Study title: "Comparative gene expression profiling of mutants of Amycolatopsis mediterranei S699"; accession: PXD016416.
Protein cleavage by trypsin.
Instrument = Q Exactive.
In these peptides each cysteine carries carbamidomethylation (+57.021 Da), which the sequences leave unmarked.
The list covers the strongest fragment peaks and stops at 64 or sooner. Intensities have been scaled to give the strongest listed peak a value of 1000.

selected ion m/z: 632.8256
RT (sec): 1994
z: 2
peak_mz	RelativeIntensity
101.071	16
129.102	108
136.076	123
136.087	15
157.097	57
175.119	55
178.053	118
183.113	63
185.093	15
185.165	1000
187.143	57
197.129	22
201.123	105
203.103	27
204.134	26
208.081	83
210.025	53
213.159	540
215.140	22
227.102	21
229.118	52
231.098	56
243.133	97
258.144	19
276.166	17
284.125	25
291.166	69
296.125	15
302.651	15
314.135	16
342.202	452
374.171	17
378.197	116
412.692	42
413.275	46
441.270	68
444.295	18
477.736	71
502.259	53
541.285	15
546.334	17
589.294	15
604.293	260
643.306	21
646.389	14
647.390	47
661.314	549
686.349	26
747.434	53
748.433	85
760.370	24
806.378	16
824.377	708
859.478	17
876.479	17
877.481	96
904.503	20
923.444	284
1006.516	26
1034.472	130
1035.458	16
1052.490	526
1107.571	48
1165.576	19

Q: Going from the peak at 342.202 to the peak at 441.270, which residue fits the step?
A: Gap 99.068: valine (V), residue mass 99.068.

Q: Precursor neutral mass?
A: Neutral mass: 1263.637 Da; formula: (m/z − 1.00728) × 2.

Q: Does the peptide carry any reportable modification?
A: No, nothing to report.

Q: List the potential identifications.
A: VIEVYGPESSGK, near certain

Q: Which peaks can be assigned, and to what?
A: 129.102 y1-H2O | 136.076 immonium Y | 185.165 a2 | 201.123 internal EV-CO | 204.134 y2 | 213.159 b2 | 215.140 internal IE-CO | 227.102 internal PE | 229.118 internal EV | 243.133 internal IE | 284.125 internal GPE | 291.166 y3 | 296.125 internal PES-H2O | 302.651 y6++ | 314.135 internal PES | 342.202 b3 | 378.197 y4 | 412.692 y8++ | 413.275 a4 | 441.270 b4 | 604.293 y6 | 643.306 y7-H2O | 661.314 y7 | 824.377 y8 | 923.444 y9 | 1034.472 y10-H2O | 1035.458 y10-NH3 | 1052.490 y10 | 1165.576 y11
Further peaks fit a co-eluting peptide: GVTEETTTGVLR (2+), giving 157.097 b2 | 175.119 y1 | 258.144 b3 | 444.295 y4 | 646.389 y6 | 747.434 y7 | 876.479 y8